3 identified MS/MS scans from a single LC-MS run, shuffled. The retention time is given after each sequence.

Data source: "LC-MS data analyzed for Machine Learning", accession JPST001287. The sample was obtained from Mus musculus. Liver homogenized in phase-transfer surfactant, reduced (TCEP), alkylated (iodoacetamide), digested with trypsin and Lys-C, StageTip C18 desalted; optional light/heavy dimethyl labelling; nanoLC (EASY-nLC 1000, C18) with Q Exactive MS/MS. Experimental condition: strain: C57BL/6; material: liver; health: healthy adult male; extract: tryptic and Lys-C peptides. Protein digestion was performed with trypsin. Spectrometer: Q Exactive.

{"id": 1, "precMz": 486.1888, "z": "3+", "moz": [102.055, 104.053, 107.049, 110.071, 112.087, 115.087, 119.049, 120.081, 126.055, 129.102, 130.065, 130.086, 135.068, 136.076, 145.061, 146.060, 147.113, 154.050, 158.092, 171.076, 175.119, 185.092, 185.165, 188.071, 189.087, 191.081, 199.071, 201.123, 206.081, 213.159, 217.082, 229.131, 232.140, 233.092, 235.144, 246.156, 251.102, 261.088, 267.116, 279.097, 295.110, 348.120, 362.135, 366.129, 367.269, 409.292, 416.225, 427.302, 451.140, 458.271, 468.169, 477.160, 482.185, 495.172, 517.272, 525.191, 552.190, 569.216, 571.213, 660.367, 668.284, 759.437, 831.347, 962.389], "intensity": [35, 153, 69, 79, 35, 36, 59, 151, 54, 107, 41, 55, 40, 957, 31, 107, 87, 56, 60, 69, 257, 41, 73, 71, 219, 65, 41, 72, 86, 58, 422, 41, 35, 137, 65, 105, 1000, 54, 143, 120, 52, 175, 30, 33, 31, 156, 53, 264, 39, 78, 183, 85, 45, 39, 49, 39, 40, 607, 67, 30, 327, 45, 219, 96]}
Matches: {"DYSEMYVTC[Cysteinyl]AR": 0.90}
Peak identities: 102.055 is immonium E, 104.053 is immonium M, 112.087 is immonium R-NH3, 136.076 is immonium Y, 158.092 is y1-NH3, 175.119 is y1, 189.087 is internal SE-CO, 199.071 is internal SE-H2O, 201.123 is internal VT, 217.082 is internal SE, 229.131 is y2-NH3, 246.156 is y2, 251.102 is a2, 261.088 is b2-H2O, 267.116 is internal MY-CO, 279.097 is b2, 295.110 is internal MY, 348.120 is b3-H2O, 366.129 is b3, 451.140 is y3-NH3, 468.169 is y3, 477.160 is b4-H2O, 495.172 is b4, 552.190 is y4-NH3, 569.216 is y4, 668.284 is y5, 831.347 is y6, 962.389 is y7
Recorded at 12.9 min

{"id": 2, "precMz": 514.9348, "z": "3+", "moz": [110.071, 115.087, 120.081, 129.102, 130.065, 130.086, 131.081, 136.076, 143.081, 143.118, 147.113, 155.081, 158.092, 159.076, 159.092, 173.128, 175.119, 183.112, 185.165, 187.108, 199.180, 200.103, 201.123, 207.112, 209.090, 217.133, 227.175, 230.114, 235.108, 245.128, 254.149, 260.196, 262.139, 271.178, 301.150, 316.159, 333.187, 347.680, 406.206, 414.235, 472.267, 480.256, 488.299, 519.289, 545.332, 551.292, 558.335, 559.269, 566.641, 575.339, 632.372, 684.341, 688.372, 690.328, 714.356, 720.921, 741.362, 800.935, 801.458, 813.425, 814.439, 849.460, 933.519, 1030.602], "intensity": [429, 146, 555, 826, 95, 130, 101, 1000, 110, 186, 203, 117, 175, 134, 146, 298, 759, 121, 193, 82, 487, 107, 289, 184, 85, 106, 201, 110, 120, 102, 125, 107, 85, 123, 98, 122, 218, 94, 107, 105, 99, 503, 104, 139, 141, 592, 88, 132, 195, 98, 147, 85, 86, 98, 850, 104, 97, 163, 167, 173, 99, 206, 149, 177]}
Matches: {"LSAAAQSTVYAFSAR": 0.99}
Peak identities: 115.087 is internal AA-CO, 120.081 is immonium F, 131.081 is internal SA-CO, 136.076 is immonium Y, 143.081 is internal AA, 158.092 is y1-NH3, 159.076 is internal SA, 173.128 is a2, 175.119 is y1, 183.112 is b2-H2O, 200.103 is internal AQ, 201.123 is b2, 207.112 is internal YA-CO, 230.114 is internal SAA, 235.108 is internal YA, 254.149 is b3-H2O, 301.150 is internal SAAA, 316.159 is y3-NH3, 333.187 is y3, 414.235 is b5, 480.256 is y4, 551.292 is y5, 714.356 is y6, 813.425 is y7
Recorded at 16.6 min

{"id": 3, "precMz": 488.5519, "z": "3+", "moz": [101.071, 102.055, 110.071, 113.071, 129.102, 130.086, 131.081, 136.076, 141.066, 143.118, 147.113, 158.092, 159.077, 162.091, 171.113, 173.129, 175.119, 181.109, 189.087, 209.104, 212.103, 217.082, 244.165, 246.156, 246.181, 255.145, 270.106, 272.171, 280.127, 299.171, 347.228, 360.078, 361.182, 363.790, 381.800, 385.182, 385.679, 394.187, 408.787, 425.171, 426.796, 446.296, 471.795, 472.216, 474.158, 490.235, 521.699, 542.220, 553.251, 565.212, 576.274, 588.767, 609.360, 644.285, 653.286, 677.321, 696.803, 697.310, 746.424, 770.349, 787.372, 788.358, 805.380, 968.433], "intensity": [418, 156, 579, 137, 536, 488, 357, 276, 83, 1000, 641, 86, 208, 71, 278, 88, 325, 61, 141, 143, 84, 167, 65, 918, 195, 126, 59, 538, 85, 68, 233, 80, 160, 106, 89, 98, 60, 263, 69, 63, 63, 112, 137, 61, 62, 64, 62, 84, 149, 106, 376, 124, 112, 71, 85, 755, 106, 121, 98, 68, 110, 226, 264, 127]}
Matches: {"ASEAHC[Cysteinyl]HYVTVK": 0.90}
Peak identities: 102.055 is immonium E, 110.071 is immonium H, 129.102 is y1-H2O, 130.086 is y1-NH3, 131.081 is a2, 136.076 is immonium Y, 141.066 is b2-H2O, 147.113 is y1, 159.077 is b2, 246.181 is y2, 270.106 is b3-H2O, 347.228 is y3, 446.296 is y4, 553.251 is y8++, 588.767 is y9++, 609.360 is y5, 644.285 is y10-H2O++, 653.286 is y10++, 696.803 is y11++, 697.310 is y11++ isotope, 746.424 is y6, 968.433 is y7
Recorded at 4.7 min